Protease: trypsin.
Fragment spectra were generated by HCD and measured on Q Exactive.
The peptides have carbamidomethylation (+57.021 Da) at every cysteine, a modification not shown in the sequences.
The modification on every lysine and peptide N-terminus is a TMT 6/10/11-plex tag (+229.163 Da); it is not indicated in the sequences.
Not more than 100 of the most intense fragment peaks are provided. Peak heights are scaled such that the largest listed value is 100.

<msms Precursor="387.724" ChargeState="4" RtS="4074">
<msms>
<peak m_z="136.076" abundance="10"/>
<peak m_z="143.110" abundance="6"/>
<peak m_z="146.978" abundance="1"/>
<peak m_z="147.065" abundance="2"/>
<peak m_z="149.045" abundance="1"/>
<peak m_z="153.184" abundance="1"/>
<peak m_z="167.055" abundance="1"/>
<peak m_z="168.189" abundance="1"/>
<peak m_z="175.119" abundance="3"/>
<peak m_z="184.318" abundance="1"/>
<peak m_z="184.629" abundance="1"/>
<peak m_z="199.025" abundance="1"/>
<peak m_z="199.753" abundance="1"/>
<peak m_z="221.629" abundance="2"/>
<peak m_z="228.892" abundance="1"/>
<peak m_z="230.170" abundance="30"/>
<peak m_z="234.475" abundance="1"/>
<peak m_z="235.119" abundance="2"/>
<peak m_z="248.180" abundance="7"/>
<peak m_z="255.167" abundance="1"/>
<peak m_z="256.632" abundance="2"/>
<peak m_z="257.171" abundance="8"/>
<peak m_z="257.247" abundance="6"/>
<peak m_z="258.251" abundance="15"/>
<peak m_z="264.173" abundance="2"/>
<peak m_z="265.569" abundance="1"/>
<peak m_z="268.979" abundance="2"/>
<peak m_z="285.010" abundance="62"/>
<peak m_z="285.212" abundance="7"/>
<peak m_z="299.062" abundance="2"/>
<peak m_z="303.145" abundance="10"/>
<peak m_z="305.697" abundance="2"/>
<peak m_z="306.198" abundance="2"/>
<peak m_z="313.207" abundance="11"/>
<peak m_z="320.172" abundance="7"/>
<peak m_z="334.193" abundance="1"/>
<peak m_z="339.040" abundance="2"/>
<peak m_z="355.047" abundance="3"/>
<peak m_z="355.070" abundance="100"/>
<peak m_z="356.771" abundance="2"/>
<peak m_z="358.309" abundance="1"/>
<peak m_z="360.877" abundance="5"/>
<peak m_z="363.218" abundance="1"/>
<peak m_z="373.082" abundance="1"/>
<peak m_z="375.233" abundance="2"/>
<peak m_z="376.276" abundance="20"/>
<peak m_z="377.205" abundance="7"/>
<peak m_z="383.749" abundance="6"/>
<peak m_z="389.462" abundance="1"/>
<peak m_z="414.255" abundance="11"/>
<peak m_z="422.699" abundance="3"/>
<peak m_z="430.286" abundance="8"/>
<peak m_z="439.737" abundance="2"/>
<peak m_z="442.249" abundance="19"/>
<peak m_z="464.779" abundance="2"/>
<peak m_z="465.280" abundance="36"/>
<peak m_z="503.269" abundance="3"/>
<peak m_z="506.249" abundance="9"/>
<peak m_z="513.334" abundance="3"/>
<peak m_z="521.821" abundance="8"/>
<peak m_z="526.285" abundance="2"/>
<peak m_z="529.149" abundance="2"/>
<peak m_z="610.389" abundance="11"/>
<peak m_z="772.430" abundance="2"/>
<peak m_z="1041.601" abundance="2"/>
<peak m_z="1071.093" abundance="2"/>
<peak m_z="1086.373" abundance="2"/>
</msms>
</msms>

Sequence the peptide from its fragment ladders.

For the precursor at m/z 387.724 in charge state 4+, the neutral mass is 1546.867 Da.

y ions in order from the C-terminus, measured from water plus a proton (19.018):
y1 376.276: +357.258 = K(+229.16)
y2 513.334: +137.058 = H
y3 610.389: +97.055 = P
Between the last y ion and the whole peptide (MH+): 937.49 = a stretch that the mass alone does not identify

Stepping through the b ions from the N-terminus, beginning from a proton (1.007):
b1 377.205: +376.198 = M(+15.99) with the terminal +229.16
b2 506.249: +129.044 = E

Given the precursor mass, the b ion at 506.249 and the y ion at 610.389 break bonds that are 432.24 apart: a stretch that the mass alone does not identify

These steps get as far as M[Oxidation]E<432.24>PHK, leaving the gaps open.

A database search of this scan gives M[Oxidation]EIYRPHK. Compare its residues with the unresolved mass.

432.24 = IYR (calculated 432.249)
Its calculated mass is 1546.870 Da, and the precursor gives 1546.867.

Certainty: 0.99
Peak labels: {"136.08": "Imm-Y", "230.17": "whole tag", "257.17": "y2²⁺", "305.70": "y3²⁺", "375.23": "y4-NH3²⁺", "376.28": "y1", "377.21": "b1", "383.75": "y4²⁺", "442.25": "b2-CH4SO", "465.28": "y5²⁺", "506.25": "b2", "513.33": "y2", "521.82": "y6²⁺", "610.39": "y3"}